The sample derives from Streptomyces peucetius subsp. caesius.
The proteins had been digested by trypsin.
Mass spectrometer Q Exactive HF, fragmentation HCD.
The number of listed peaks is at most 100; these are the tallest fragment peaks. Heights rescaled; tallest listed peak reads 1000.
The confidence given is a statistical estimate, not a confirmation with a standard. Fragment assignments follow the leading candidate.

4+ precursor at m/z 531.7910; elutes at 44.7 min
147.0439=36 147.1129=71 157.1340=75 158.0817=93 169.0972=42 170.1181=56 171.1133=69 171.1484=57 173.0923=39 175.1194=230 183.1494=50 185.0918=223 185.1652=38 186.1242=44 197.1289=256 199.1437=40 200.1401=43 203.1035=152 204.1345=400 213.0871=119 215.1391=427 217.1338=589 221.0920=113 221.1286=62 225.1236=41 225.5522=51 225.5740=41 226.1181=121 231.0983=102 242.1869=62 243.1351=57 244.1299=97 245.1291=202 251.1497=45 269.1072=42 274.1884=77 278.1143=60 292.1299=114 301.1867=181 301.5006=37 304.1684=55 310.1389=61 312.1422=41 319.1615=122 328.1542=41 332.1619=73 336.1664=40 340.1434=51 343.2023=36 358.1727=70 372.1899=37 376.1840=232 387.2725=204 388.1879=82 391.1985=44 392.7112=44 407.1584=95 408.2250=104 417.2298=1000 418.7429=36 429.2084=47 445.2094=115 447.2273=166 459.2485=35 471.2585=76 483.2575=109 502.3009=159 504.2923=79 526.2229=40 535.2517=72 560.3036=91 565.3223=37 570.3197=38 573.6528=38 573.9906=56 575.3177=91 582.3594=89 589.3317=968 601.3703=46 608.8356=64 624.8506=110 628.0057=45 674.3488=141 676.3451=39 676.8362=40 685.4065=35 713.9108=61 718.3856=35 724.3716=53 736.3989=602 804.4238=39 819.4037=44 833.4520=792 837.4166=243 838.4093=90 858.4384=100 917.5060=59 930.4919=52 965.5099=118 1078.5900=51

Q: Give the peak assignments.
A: y1 +K at 147.1129, y2 +G at 204.1345, y3 +N(deam) at 319.1615, y4 +G at 376.1840, y6 +LA at 560.3036, y7 +N at 674.3488, y8 +Y at 837.4166, y9 +K at 965.5099, y9^2 at 483.2575, y10 +L at 1078.5900, y11^2 +A at 575.3177, y12^2 +V at 624.8506, y17^3 at 573.6528, y18^3 +Y at 628.0057, y18^4 at 471.2585, b2 +EI at 243.1351, y2-H2O at 186.1242, y4-H2O at 358.1727, b2-H2O at 225.1236, b3-H2O at 388.1879, b4-H2O at 445.2094, b8-H2O at 858.4384, a2 at 215.1391, internal-YGA at 292.1299, internal-GADK at 372.1899, internal-YNL at 391.1985, internal-YGAD at 407.1584, y17^3 iso1 at 573.9906

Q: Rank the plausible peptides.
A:
  EIYGADKVVALKYNLAGN(deam)GK	0.99